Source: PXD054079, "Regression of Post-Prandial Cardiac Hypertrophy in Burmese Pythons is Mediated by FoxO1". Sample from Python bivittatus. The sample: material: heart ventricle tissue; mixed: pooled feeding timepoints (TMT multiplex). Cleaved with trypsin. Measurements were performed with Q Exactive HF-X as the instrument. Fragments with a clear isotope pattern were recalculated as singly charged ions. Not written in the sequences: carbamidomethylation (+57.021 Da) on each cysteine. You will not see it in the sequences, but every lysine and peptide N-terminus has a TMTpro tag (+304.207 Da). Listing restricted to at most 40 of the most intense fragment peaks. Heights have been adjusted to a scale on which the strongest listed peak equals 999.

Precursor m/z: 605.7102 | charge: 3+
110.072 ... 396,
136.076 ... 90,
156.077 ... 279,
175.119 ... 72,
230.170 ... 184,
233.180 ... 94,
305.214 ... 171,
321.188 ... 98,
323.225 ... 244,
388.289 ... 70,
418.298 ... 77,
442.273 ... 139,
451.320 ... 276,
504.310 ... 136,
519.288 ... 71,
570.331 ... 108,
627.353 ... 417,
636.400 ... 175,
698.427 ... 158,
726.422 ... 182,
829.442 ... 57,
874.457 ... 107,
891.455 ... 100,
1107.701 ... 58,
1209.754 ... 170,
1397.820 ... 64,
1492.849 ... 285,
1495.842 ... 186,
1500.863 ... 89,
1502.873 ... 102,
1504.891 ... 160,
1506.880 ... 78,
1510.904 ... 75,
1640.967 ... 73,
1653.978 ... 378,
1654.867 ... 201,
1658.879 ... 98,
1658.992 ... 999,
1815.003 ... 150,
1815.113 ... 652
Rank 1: LQKEQEK, 0.55; LKEQQEK, 0.05; something unlisted, 0.40
Measured neutral mass: 1814.109 Da
Marked peaks under the best match: 451.32 [y1], 1397.82 [y6], 418.30 [b1], 1107.70 [b4], 1815.11 [parent], 305.21 [cleaved tag]